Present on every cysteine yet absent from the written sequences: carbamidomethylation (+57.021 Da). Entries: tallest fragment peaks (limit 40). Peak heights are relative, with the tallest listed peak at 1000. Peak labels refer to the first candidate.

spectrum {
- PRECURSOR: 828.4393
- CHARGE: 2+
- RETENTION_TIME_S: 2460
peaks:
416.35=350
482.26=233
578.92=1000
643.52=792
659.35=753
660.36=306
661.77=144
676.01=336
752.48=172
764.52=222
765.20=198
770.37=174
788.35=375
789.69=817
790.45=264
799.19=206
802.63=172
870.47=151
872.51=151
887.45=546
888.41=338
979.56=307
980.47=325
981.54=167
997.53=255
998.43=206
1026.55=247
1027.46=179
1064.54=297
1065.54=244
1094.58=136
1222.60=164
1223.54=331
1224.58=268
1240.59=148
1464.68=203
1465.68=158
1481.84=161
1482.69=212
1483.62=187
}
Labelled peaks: 416.35 y_3, 659.35 y_5, 788.35 y_6, 887.45 y_7, 578.92 y_9^2, 643.52 y_10^2, 764.52 y_12^2, 997.53 b_8, 1240.59 b_10, 1481.84 b_12, 770.37 y_6-H2O, 870.47 y_7-NH3, 1026.55 y_8-NH3, 482.26 b_4-H2O, 752.48 b_6-NH3, 979.56 b_8-H2O, 980.47 b_8-NH3, 1094.58 b_9-NH3, 1222.60 b_10-H2O, 1464.68 b_12-NH3, 660.36 y_5 M+1, 888.41 y_7 M+1, 981.54 b_8-NH3 M+1, 998.43 b_8 M+1, 1027.46 y_8-NH3 M+1, 1465.68 b_12-NH3 M+1
Match: QLEELRVENEQLR (high, 99%)
Formula: C69H118N22O25
Calculated monoisotopic mass: 1654.8638 Da
Precursor error: +0.1 ppm
Backbone bonds with an ion: 8 of 12
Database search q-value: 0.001
Protein: Flagellar attachment zone protein 1 conserved domain-containing protein (C4B63_49g71, A0A2V2V4Z1)
Species: Trypanosoma cruzi
Residues the ladder does not order: L2-E3, L5-R6, N9-E10, Q11-L12

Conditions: The sample under study is from Trypanosoma cruzi Dm28c. Sample details: strain: Dm28c; genotype: wild type. The peptides result from digestion with trypsin. Instrument: LTQ Orbitrap XL ETD. Fragment m/z values are accurate only to about 0.5.